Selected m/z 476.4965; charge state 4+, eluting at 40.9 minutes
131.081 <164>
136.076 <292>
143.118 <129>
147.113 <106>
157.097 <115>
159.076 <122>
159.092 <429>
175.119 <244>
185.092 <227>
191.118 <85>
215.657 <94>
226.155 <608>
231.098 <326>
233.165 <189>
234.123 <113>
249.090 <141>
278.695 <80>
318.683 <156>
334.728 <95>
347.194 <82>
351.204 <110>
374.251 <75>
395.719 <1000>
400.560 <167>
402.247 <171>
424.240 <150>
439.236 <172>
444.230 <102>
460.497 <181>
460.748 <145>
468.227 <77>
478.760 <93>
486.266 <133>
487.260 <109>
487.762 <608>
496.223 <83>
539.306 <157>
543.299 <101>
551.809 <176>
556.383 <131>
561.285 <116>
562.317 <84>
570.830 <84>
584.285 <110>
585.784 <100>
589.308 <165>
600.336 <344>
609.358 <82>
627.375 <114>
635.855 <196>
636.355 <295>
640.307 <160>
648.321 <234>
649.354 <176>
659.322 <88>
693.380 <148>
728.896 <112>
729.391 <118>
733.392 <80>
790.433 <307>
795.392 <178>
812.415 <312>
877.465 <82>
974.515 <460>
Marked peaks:
y1 +R	175.119
y3 +LN	402.247
y4 +H	539.306
y5 +P	636.355
y5²⁺	318.683
y6 +G	693.380
y6²⁺	347.194
y7 +P	790.433
y7²⁺	395.719
y8 +S	877.465
y8²⁺	439.236
y9 +P	974.515
y9²⁺	487.762
y10²⁺ +K	551.809
y11²⁺ +P	600.336
y11³⁺	400.560
y12²⁺ +A	635.855
y12³⁺	424.240
y13²⁺ +W	728.896
y13³⁺	486.266
y9-H2O²⁺	478.760
y10-NH3²⁺	543.299
b6-CH4SO	640.307
a2	249.090
precursor-CH4SO⁴⁺	460.497
int. PS-CO	157.097
int. PS	185.092
int. PK	226.155
imm W	159.092
precursor-CH4SO⁴⁺ 13C	460.748
y13²⁺ 13C	729.391
Possible identities:
  M(ox)EGIWAPKPSPGPHLNR | 0.99
Modifications: oxidation on M1
Elemental formula: C85H131N25O23S
Theoretical neutral mass: 1901.9570 Da
Precursor mass error: -0.1 ppm
Share of listed intensity explained: 63%
Measured neutral mass: 1901.957 Da

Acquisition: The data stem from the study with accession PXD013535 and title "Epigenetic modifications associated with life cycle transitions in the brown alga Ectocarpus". Sampled organism(s): Ectocarpus siliculosus. The sample: strain: Ec32; material: histones from isolated nuclei; extract: acid-extracted histones, SDS-PAGE gel band, protease digest. The proteins underwent trypsin digestion. Acquisition details: instrument Q Exactive HF-X, fragmentation HCD.